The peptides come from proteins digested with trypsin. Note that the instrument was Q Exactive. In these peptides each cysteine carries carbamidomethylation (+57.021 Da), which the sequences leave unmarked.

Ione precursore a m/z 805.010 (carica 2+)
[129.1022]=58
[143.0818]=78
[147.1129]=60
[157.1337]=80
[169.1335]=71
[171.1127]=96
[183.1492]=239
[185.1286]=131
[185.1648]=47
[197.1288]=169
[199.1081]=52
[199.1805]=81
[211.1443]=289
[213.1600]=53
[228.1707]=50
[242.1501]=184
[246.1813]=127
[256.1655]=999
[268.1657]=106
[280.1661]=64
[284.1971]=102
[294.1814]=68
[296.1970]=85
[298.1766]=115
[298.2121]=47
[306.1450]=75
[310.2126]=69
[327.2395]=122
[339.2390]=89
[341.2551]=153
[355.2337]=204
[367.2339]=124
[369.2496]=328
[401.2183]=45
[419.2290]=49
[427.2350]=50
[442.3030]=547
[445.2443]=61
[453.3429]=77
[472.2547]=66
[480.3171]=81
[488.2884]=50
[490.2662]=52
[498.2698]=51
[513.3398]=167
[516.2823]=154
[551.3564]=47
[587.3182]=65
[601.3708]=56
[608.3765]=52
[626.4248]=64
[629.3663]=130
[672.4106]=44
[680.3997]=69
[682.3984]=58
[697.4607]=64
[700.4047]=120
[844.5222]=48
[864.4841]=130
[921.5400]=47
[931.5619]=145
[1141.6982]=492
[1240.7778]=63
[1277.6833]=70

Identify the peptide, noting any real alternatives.
AAIIVPISFALAPVVK - 99%

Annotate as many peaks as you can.
y1	147.1129
y2	246.1813
y4	442.3030
y5	513.3398
y6	626.4248
y7	697.4607
y8	844.5222
y9	931.5619
y11	1141.6982
y12	1240.7778
b2	143.0818
b3	256.1655
b4	369.2496
y1-H2O	129.1022
y3-H2O	327.2395
a3	228.1707
a4	341.2551
internal AI-CO	157.1337
internal VP-CO	169.1335
internal PI-CO	183.1492
internal AI	185.1286
internal IV-CO	185.1648
internal VP	197.1288
internal PI	211.1443
internal IV	213.1600
internal APV	268.1657
internal PIS-H2O	280.1661
internal PVV	296.1970
internal PIS	298.1766
internal AII	298.2121
internal SFA	306.1450
internal IVP	310.2126
internal APVV	367.2339
internal ISFA	419.2290
internal PISF	445.2443
internal PISFA	516.2823
internal PISFAL	629.3663

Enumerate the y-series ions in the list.
y1, y2, y4, y5, y6, y7, y8, y9, y11 and y12.

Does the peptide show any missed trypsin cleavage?
None were missed.